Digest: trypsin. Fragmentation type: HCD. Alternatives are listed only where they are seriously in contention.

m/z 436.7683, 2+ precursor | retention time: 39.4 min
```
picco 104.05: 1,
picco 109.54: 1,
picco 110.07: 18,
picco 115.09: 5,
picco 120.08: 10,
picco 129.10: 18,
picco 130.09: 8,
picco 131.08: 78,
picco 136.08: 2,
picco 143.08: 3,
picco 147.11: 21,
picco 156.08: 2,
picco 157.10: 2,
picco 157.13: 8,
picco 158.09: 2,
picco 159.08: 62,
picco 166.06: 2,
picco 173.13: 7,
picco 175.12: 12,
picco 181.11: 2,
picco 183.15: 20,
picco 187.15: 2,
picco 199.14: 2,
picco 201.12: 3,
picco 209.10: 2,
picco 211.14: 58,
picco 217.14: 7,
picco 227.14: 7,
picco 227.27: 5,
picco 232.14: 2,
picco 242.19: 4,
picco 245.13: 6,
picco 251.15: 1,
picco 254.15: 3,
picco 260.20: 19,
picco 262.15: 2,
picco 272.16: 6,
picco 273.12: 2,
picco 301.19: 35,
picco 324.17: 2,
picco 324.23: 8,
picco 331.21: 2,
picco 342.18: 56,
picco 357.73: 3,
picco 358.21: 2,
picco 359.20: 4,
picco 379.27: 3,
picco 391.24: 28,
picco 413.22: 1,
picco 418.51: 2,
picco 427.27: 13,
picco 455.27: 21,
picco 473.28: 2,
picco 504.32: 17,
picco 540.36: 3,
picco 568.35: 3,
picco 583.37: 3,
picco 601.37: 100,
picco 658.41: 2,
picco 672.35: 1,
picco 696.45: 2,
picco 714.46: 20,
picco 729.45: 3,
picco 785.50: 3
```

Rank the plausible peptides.
SALPLMLK (99%)

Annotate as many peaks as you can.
[(601.37, "y5+"), (131.08, "a2+"), (159.08, "b2+"), (211.14, "int. LP"), (342.18, "int. PLM"), (301.19, "y5++"), (391.24, "y3+"), (147.11, "y1+"), (455.27, "int. LPLM"), (183.15, "int. LP-CO"), (714.46, "y6+"), (260.20, "y2+"), (129.10, "y1-H2O+"), (504.32, "y4+"), (324.23, "int. LPL"), (130.09, "y1-NH3+"), (217.14, "int. LM-CO"), (272.16, "b3+"), (245.13, "int. LM"), (242.19, "y2-H2O+"), (785.50, "y7+"), (357.73, "y6++"), (254.15, "b3-H2O+"), (358.21, "int. LML"), (104.05, "imm(M)")]

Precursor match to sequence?
Theoretical m/z 436.7673; mass error +2.2 ppm.

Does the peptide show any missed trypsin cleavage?
No site was missed.

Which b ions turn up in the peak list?
b2 and b3.